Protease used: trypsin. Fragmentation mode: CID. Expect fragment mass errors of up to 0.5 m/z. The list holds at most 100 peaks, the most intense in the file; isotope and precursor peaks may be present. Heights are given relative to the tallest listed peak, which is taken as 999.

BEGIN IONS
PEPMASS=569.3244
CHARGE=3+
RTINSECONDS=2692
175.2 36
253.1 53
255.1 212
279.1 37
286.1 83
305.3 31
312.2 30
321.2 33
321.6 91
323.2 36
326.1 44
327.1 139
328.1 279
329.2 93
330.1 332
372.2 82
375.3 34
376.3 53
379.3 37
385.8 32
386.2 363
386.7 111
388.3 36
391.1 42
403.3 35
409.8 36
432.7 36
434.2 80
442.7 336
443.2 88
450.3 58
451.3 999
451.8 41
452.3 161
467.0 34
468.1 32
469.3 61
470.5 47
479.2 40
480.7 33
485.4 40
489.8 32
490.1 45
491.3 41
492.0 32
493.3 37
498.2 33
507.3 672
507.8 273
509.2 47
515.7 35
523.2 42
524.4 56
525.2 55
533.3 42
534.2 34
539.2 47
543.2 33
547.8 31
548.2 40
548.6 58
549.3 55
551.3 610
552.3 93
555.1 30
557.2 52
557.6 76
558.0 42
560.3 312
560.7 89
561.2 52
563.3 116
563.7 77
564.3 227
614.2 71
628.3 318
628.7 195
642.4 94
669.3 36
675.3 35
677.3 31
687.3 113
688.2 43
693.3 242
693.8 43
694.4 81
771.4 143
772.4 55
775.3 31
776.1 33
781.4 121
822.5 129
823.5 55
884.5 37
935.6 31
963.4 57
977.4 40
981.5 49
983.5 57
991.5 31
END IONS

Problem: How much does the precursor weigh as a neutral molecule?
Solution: Applying (m/z − 1.00728) × 3 yields 1704.951 Da.

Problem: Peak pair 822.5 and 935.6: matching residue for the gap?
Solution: The gap equals 113.1 and corresponds to leucine or isoleucine (L/I), which has a residue mass of 113.1.

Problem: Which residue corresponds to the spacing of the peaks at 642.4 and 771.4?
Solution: A gap of 129.0 fits glutamate (E), residue mass 129.0.

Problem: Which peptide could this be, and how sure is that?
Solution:
1. [TMTpro]-EHAELEELK[TMTpro] (prob. 99%)

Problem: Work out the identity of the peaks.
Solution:
286.1 → b2^2
321.6 → b3^2
386.2 → b4^2
434.2 → b1
442.7 → b5^2
451.3 → y1
507.3 → b6^2
564.3 → y2
628.3 → b8^2
642.4 → b3
693.3 → y3
771.4 → b4
772.4 → b4 13C
822.5 → y4
823.5 → y4 13C
884.5 → b5
935.6 → y5

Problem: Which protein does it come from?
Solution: Inositol 1,4,5-triphosphate receptor associated 2 (IRAG2, Q12912), residues 328 to 336.